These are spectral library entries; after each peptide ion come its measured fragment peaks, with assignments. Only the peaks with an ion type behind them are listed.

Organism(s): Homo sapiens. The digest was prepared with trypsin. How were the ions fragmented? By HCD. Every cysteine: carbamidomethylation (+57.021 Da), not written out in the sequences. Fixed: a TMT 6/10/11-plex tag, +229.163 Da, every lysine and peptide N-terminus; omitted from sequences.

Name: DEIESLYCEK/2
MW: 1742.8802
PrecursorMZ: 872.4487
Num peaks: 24
136.076 14 immonium Y
230.170 100 whole tag
345.198 73 b1
358.265 13 y1-18
376.276 23 y1
446.245 13 a2
474.241 33 b2
487.308 26 y2-18
505.319 9 y2
559.330 7 a3
587.325 15 b3
665.351 15 y3
716.367 23 b4
785.385 7 b5-18
803.400 24 b5
828.409 19 y4
888.493 7 a6
898.470 7 b6-18
916.483 18 b6
941.498 7 y5
1028.528 15 y6
1079.544 11 b7
1157.575 12 y7
1270.658 8 y8
Reliability: near certain

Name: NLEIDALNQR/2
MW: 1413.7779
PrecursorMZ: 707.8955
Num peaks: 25
112.087 13 immonium R-17
158.092 18 y1-17
175.119 77 y1
230.170 100 whole tag
286.151 6 y2-17
300.155 5 internal IDA
303.178 8 y2
316.218 10 a1
344.213 24 b1
400.194 8 y3-17
417.221 5 y3
429.304 9 a2
457.298 13 b2
558.349 8 a3
586.340 42 b3
601.342 69 y5
698.886 7 parent-18(2+)
716.371 8 y6
814.451 50 b5
829.450 16 y7
885.488 31 b6
958.499 14 y8
998.579 8 b7
1071.584 12 y9
1112.616 5 b8
Reliability: near certain

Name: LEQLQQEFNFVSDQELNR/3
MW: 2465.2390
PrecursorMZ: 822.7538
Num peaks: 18
120.081 97 immonium F
175.119 55 y1
230.170 44 whole tag
272.134 9 y2-17
343.255 19 b1
402.245 14 y3
472.297 30 b2
600.355 100 b3
659.348 31 y5
713.438 51 b4
841.501 43 b5
861.407 56 y7
960.474 24 y8
1053.493 10 y17-18(2+)
1098.605 12 b7
1107.543 13 y9
1221.592 14 y10
1489.742 17 b10-17
Reliability: near certain

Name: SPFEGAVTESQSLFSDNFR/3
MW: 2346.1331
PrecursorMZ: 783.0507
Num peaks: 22
112.087 8 immonium R-17
120.081 61 immonium F
158.093 9 y1-17
175.119 100 y1
230.171 90 whole tag
317.203 11 b1
436.232 28 y3
561.323 7 b3
638.289 17 y5
662.375 6 a4
690.366 17 b4
747.389 35 b5
785.358 26 y6
790.432 19 a6
818.426 97 b6
898.442 19 y7
917.497 24 b7
985.466 24 y8
1018.537 7 b8
1096.513 6 y9-17
1113.540 6 y9
1200.565 14 y10
Reliability: near certain

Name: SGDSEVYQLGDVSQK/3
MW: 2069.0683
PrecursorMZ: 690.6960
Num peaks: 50
136.076 90 immonium Y
171.113 1 internal LG
173.056 1 internal GD
187.108 5 internal VS
199.072 1 internal SE-18
214.155 4 internal QL-28
216.098 1 internal SQ
217.082 1 internal SE
230.170 20 whole tag
235.144 3 internal VY-28
242.150 1 internal QL
244.157 1 y2-17(2+)
263.139 2 internal VY
286.139 7 internal LGD
292.129 18 internal YQ
296.187 1 y3(2+)
317.202 2 b1
376.276 29 y1
414.199 1 internal QLGD
486.323 1 y2-18
487.307 5 y2-17
489.251 16 b3
504.334 18 y2
558.272 3 b4-18
573.355 2 y3-18
574.338 2 y3-17
576.283 8 b4
591.366 57 y3
677.330 15 a5
687.315 3 b5-18
705.325 95 b5
776.398 20 a6
786.384 3 b6-18
804.393 100 b6
805.463 10 y5
844.470 3 y6-18
845.457 1 y6-17
862.482 38 y6
939.462 6 a7
949.448 1 b7-18
957.553 1 y7-18
967.456 31 b7
975.566 14 y7
1067.517 5 a8
1077.496 1 b8-18
1086.599 3 y8-17
1095.515 18 b8
1103.623 2 y8
1208.597 2 b9
1380.645 4 b11
Reliability: near certain